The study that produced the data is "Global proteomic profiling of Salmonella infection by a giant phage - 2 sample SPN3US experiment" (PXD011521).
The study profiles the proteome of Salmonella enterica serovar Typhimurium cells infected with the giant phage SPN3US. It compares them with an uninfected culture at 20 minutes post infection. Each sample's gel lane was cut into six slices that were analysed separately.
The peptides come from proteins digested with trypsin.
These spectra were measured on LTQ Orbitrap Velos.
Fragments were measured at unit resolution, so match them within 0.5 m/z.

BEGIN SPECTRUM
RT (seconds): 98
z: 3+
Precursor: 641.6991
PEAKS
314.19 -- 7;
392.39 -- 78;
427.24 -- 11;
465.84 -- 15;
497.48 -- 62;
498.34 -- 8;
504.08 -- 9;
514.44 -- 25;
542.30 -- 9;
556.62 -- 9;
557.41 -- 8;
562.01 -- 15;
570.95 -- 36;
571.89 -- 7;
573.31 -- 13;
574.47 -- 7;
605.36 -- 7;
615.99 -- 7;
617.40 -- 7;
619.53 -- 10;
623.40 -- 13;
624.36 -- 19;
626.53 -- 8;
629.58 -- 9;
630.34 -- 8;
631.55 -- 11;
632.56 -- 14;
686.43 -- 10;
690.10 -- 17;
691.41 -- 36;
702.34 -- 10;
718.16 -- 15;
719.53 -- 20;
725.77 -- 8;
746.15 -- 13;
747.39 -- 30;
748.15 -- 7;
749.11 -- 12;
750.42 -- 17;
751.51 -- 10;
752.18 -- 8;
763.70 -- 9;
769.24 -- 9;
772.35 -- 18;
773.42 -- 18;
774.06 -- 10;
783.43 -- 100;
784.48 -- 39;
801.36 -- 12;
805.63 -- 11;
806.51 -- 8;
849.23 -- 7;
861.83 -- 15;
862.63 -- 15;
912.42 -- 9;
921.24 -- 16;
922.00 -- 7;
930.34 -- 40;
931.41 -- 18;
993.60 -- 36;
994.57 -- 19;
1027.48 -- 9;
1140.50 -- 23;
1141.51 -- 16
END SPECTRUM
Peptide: SILLDC[Carbamidomethyl]VEPLPLVEVVK
Confidence: 0.99
Close rivals: nothing close
Mods: carbamidomethylation on C6
Mass error: -2.3 ppm
Measured neutral mass: 1922.075 Da
Order not fixed by the main ion series: S1-I2, E14-K17
Labelled peaks:
| m/z | ion |
|---|---|
| 314.19 | b3 |
| 392.39 | y7^2 |
| 427.24 | b4 |
| 465.84 | b8^2 |
| 497.48 | y9^2 |
| 514.44 | b9^2 |
| 542.30 | b5 |
| 562.01 | y10^2 or b10-H2O^2 |
| 570.95 | b10^2 |
| 573.31 | y5 |
| 619.53 | b11^2 |
| 686.43 | y6 |
| 691.41 | y12^2 |
| 702.34 | b6 |
| 725.77 | b13^2 |
| 749.11 | y13^2 |
| 783.43 | y7 |
| 784.48 | y7 13C |
| 801.36 | b7 |
| 805.63 | y14^2 |
| 861.83 | y15^2 |
| 912.42 | b8-H2O |
| 930.34 | b8 |
| 931.41 | b8 13C |
| 993.60 | y9 |
| 994.57 | y9 13C |
| 1027.48 | b9 |
| 1140.50 | b10 |
| 1141.51 | b10 13C |